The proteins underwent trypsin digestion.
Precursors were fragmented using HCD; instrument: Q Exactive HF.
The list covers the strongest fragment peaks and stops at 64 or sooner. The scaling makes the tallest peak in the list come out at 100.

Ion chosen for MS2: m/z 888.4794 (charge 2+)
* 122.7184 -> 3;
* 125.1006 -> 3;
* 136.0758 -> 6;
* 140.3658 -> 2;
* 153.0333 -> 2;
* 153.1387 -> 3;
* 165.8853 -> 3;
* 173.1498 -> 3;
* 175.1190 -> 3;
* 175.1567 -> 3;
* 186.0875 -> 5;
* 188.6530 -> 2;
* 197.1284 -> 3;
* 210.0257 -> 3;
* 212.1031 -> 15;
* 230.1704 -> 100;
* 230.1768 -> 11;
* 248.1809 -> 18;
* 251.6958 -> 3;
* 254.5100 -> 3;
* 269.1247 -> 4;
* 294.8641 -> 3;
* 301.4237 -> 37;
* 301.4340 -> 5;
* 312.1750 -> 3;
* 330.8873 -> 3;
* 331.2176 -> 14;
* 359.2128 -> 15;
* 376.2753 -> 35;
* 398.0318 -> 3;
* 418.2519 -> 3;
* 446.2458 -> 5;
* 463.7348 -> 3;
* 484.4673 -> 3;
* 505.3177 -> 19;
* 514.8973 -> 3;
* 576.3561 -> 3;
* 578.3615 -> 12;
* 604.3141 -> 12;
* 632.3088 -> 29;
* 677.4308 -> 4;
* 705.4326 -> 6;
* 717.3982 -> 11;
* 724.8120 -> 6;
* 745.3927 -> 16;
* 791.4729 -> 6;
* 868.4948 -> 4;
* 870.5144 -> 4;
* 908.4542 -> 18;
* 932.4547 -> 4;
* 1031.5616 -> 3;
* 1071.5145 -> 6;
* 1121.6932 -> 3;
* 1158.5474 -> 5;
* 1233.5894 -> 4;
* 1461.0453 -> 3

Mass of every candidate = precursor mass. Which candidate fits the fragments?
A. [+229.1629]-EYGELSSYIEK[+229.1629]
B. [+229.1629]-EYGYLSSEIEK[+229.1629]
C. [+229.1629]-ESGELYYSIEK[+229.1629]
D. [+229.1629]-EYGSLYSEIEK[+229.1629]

Chosen: C ([+229.1629]-ESGELYYSIEK[+229.1629]). Matched b and y ions: 6 for A, 4 for B, 12 for C and 4 for D.

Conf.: 0.99
Peak assignments:
ion	m/z
Imm-Y	136.0758
intact tag	230.1704
a1	331.2176
b1	359.2128
y1	376.2753
a2	418.2519
b2	446.2458
y2	505.3177
a4	604.3141
b4	632.3088
y4	705.4326
a5	717.3982
b5	745.3927
y5	868.4948
b6	908.4542
y6	1031.5616
b7	1071.5145
b8	1158.5474